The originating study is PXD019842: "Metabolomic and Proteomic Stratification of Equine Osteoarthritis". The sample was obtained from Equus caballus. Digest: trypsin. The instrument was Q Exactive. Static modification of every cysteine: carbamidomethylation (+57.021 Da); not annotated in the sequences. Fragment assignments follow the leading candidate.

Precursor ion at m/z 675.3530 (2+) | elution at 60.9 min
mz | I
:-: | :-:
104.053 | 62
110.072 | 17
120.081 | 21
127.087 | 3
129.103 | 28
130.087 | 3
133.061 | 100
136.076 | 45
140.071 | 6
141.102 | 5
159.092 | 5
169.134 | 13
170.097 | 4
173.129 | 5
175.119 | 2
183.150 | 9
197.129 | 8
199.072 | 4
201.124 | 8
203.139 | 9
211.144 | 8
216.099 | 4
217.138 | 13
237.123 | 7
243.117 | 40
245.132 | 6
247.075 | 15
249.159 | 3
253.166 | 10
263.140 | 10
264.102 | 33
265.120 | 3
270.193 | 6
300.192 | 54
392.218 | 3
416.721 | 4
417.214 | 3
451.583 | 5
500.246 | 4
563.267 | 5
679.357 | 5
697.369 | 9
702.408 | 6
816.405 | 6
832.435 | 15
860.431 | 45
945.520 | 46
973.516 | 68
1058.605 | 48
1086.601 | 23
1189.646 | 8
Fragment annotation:
immonium M	104.053
y1	133.061
immonium Y	136.076
internal-IM-CO	217.138
internal-YT-CO	237.123
internal-IM	245.132
y2-NH3	247.075
b2-NH3	253.166
y2	264.102
internal-YT	265.120
b2	270.193
b5-H2O	679.357
b5	697.369
a6	832.435
b6	860.431
a7	945.520
b7	973.516
a8	1058.605
b8	1086.601
Top hit: IRYYTYLIMN (0.99)
Mods: none
Elemental formula: C64H96N14O16S
Calculated mass: 1348.6849 Da
Mass error: +4.8 ppm
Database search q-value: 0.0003
Residues the ladder does not order: I1-R2, Y3-T5